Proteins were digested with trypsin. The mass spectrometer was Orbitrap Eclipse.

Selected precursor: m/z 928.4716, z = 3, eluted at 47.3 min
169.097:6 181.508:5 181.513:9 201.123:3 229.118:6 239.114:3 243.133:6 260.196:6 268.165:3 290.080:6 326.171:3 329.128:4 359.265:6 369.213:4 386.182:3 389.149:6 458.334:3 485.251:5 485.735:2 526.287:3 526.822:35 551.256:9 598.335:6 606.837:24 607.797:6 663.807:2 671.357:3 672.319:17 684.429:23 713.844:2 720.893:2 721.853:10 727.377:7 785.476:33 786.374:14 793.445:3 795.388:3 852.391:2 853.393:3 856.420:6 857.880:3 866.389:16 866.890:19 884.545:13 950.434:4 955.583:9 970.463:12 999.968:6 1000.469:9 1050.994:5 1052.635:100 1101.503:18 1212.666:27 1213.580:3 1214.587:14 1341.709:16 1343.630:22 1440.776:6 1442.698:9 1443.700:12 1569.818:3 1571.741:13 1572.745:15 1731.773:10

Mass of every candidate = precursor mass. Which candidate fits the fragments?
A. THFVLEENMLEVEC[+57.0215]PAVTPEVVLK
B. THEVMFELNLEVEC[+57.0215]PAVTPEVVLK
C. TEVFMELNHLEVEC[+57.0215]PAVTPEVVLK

Answer: A

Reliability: confident, 99%
Explained peaks: 260.196 = y2; 359.265 = y3; 458.334 = y4; 684.429 = y6; 785.476 = y7; 884.545 = y8; 955.583 = y9; 1052.635 = y10; 526.822 = y10(2+); 1212.666 = y11; 606.837 = y11(2+); 1341.709 = y12; 671.357 = y12(2+); 1440.776 = y13; 720.893 = y13(2+); 1569.818 = y14; 239.114 = b2; 386.182 = b3; 485.251 = b4; 598.335 = b5; 727.377 = b6; 856.420 = b7; 970.463 = b8; 485.735 = b8(2+); 1101.503 = b9; 551.256 = b9(2+); 1214.587 = b10; 607.797 = b10(2+); 1343.630 = b11; 672.319 = b11(2+); 1442.698 = b12; 721.853 = b12(2+); 1571.741 = b13; 786.374 = b13(2+); 1731.773 = b14; 866.389 = b14(2+); 950.434 = b16(2+); 999.968 = b17(2+); 663.807 = b11-NH3(2+); 857.880 = b14-NH3(2+); 169.097 = PA internal; 201.123 = VT internal; 229.118 = EV internal; 243.133 = LE internal; 268.165 = PAV internal; 290.080 = EC[+57.0215] internal; 326.171 = PEV internal; 329.128 = C[+57.0215]PA internal; 369.213 = PAVT internal; 389.149 = VEC[+57.0215] internal; 866.890 = b14(2+) isotope; 1000.469 = b17(2+) isotope; 1443.700 = b12 isotope; 1572.745 = b13 isotope